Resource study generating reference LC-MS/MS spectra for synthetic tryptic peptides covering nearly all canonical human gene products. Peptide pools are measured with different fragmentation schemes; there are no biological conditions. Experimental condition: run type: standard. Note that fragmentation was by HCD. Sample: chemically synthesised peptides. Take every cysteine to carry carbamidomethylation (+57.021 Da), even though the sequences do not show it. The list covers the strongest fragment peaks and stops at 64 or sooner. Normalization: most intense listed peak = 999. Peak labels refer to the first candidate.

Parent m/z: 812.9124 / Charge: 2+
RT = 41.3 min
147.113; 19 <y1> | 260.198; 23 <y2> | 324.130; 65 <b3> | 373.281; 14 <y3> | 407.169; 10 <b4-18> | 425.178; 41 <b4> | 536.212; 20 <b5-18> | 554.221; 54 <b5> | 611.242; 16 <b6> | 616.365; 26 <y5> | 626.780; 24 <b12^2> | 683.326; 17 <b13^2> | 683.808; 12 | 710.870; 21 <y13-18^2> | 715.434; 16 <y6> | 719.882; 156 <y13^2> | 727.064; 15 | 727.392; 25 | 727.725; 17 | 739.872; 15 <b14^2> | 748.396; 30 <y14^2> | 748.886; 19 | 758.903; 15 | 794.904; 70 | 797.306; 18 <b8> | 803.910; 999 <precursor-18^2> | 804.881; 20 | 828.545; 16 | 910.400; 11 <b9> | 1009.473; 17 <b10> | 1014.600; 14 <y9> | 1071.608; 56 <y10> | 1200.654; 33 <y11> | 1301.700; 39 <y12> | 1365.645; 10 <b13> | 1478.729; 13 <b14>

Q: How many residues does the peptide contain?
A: 15 residues.

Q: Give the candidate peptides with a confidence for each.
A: EGHTEGGELVNELLK, 0.99